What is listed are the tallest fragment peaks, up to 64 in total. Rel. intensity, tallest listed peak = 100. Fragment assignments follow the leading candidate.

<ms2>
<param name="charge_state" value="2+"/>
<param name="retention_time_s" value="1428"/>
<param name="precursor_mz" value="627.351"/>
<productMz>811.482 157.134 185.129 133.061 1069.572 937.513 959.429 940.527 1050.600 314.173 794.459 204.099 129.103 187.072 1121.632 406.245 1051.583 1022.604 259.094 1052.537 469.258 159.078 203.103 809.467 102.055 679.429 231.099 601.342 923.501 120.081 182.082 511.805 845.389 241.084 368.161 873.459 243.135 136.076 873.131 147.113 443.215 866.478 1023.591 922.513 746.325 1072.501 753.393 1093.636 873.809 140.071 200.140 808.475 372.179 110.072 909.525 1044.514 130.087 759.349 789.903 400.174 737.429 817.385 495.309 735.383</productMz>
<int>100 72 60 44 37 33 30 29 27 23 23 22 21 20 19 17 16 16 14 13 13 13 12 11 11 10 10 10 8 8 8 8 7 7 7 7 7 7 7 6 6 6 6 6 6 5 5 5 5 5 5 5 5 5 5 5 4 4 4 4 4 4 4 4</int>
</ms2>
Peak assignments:
* 102.055 = Imm-E
* 133.061 = y1
* 157.134 = a2
* 185.129 = b2
* 187.072 = y2-NH3
* 204.099 = y2
* 231.099 = int. EE-CO
* 241.084 = int. EE-H2O
* 243.135 = int. LE
* 259.094 = int. EE
* 314.173 = b3
* 372.179 = int. LEE
* 406.245 = y7(2+)
* 443.215 = b4
* 469.258 = b8(2+)
* 495.309 = int. PLRQ
* 601.342 = y5
* 679.429 = int. PLRQIA
* 794.459 = y7-NH3
* 811.482 = y7
* 909.525 = a8
* 922.513 = y8-H2O
* 923.501 = y8-NH3
* 937.513 = b8
* 940.527 = y8
* 1022.604 = a9
* 1050.600 = b9
* 1052.537 = y9-NH3
* 1069.572 = y9
* 1093.636 = a10
* 1121.632 = b10
Best candidate: ALEEPLRQIAN
Probability correct: 0.99
Modifications: none
Calculated mass: 1252.6776 Da
Bond coverage: 7 of 10
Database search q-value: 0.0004
Termini: one end was not made by the enzyme
Order not shown by the fragments: A1-L2, P5-L6, R7-Q8

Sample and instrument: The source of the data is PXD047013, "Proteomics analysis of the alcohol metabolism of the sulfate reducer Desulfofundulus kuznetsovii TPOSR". The origin of the sample is Desulfofundulus sp. TPOSR. Sample details: strain: TPOSR (DSM 110707); genome: GCF_011393055.1; material: cells; time: mid-exponential phase. Peptides were produced with trypsin as the protease. Tandem mass spectra were obtained on Orbitrap Exploris 480 by means of HCD fragmentation.